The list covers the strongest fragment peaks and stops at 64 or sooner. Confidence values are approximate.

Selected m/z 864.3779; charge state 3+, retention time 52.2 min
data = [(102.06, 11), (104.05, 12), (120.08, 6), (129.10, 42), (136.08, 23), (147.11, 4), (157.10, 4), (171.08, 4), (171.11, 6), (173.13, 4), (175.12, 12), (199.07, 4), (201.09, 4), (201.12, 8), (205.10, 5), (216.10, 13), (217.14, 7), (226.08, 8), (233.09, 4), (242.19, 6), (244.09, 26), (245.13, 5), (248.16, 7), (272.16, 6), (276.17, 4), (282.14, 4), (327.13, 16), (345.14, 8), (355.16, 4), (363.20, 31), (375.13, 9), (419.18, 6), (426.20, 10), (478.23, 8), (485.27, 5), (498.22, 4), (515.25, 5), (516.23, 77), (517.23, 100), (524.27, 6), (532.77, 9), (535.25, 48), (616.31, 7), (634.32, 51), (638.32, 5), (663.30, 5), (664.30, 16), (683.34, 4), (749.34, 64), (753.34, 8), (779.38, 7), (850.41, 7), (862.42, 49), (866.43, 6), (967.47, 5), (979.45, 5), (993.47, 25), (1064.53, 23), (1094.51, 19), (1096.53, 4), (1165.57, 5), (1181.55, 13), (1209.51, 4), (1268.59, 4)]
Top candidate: LKNEMYAEDDNSSTMLDVGDSTR
Match confidence: 0.99
Theoretical neutral mass: 2590.1163 Da; Matched intensity: 68%; Backbone bonds with an ion: 19 of 22; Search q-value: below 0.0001; Organism: Drosophila melanogaster; Precursor neutral mass: 2590.112 Da; Residues the ladder does not order: L1-K2, N3-E4
Matched peaks: 102.06 -> imm E, 104.05 -> imm M, 129.10 -> int(VG-CO), 136.08 -> imm Y, 157.10 -> int(VG), 175.12 -> y1, 201.09 -> int(AE), 205.10 -> int(TM-CO), 216.10 -> int(NE-CO), 226.08 -> int(NE-H2O), 233.09 -> int(TM), 242.19 -> b2, 244.09 -> int(NE), 276.17 -> y2, 363.20 -> y3, 375.13 -> int(NEM), 478.23 -> y4, 485.27 -> b4, 517.23 -> y5-H2O, 535.25 -> y5, 616.31 -> b5, 634.32 -> y6, 749.34 -> y7, 779.38 -> b6, 850.41 -> b7, 862.42 -> y8, 979.45 -> b8, 993.47 -> y9, 1094.51 -> y10, 1181.55 -> y11, 1209.51 -> b10, 1268.59 -> y12

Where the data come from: The origin of the sample is Drosophila melanogaster. Digestion protease: trypsin. For these measurements the instrument was Q Exactive and fragmentation was done by HCD.